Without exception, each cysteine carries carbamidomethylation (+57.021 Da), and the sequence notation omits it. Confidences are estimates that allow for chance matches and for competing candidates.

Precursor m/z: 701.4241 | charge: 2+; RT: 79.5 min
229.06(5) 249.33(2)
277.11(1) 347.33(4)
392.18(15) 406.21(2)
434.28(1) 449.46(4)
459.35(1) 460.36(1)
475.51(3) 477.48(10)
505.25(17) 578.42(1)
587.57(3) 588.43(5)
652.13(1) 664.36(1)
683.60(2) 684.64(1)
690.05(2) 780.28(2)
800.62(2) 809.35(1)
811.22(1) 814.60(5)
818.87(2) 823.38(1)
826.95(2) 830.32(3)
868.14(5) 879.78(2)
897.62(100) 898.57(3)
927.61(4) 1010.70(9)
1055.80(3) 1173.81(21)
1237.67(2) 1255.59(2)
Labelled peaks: 347.33: y3 +TVK, 475.51: y4 +Q, 588.43: y5 +I, 897.62: y8 +PVI, 449.46: y8^2+, 1010.70: y9 +L, 1173.81: y10 +Y, 587.57: y10^2+, 392.18: b3 +VEY, 505.25: b4 +L, 814.60: b7 +PVI, 927.61: b8 +I, 1055.80: b9 +Q, 1255.59: b11 +TV, 879.78: y8-H2O, 477.48: a4, 898.57: y8 M+1
Best match: VEYLPVIIQTVK, 99%
PTMs: none
Monoisotopic mass: 1400.8279 Da
Precursor mass error: +4.1 ppm
Backbone bonds with an ion: 7 of 11
Measured neutral mass: 1400.834 Da
Order not shown by the fragments: V1-E2, P5-I7, T10-V11

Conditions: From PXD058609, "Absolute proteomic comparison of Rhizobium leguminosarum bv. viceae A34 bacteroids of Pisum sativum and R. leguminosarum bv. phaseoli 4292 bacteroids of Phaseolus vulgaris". Conditions of this sample: material: root nodule bacteroids. Digestion protease: trypsin. Spectra from LTQ Orbitrap, fragmentation method CID. Fragment m/z values are accurate only to about 0.5.